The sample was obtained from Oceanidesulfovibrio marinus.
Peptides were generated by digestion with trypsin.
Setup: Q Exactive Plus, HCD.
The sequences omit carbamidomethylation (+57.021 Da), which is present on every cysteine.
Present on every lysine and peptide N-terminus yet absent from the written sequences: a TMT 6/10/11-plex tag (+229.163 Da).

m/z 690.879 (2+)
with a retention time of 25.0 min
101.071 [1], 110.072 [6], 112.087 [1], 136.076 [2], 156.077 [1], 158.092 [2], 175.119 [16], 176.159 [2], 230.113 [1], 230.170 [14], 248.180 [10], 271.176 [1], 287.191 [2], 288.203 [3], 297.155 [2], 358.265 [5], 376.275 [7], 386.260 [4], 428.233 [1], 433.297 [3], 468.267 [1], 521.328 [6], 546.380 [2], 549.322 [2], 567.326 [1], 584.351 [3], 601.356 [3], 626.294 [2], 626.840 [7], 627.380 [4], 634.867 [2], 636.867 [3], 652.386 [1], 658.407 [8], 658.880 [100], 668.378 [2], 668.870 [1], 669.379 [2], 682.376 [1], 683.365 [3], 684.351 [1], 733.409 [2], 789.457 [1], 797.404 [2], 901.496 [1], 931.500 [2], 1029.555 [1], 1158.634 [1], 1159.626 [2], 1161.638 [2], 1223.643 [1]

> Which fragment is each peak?
- 175.119: y1
- 288.203: y2
- 584.351: y5
- 287.191: b1
- 386.260: b2
- 549.322: b3
- 797.404: b5
- 158.092: y1-NH3
- 271.176: y2-NH3
- 567.326: y5-NH3
- 668.378: y6-NH3
- 931.500: y8-CH4SO
- 733.409: b5-CH4SO
- 901.496: b7-CH4SO
- 1029.555: b8-CH4SO
- 358.265: a2
- 521.328: a3
- 658.880: parent-CH4SO++
- 297.155: int PAQ
- 101.071: immonium Q
- 112.087: immonium R-NH3
- 136.076: immonium Y
- 230.170: tag ion

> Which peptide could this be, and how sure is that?
GVYM[+15.9949]TPAQIR, 99%

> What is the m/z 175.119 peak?
m/z 175.119 corresponds to y1, i.e. the last residue (R), charge 1+.